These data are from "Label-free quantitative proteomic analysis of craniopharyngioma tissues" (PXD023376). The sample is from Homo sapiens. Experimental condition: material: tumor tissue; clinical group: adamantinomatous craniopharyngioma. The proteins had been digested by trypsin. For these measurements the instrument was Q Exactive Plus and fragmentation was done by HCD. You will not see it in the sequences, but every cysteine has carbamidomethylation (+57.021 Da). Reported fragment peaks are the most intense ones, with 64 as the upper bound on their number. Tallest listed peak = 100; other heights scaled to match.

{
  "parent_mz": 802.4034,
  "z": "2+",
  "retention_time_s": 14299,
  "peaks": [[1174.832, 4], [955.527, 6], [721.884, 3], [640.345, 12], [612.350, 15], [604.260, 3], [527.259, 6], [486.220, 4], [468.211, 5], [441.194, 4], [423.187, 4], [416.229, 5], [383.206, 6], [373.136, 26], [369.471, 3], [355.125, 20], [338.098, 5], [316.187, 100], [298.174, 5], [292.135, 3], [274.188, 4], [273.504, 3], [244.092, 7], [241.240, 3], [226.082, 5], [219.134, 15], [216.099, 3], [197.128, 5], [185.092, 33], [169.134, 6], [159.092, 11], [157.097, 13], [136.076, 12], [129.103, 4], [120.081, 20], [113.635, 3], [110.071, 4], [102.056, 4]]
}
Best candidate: ENEIYPVWSGLPSL - 90%
Molecular formula: C75H110N16O23 | Monoisotopic mass: 1602.7930 Da | Precursor mass error: -0.5 ppm | Backbone bonds with an ion: 6 of 13 | Organism: Homo sapiens | Termini: one end was not made by the enzyme
Fragment assignments:
mz,ion
219.134,y2
316.187,y3
955.527,y9
244.092,b2
373.136,b3
486.220,b4
298.174,y3-H2O
226.082,b2-H2O
355.125,b3-H2O
468.211,b4-H2O
102.056,a1
216.099,a2
157.097,int(PS-CO)
169.134,int(PV-CO)
185.092,int(PS)
197.128,int(PV)
383.206,int(PVW)
527.259,int(PVWSG)
640.345,int(PVWSGL)
136.076,Imm-Y
159.092,Imm-W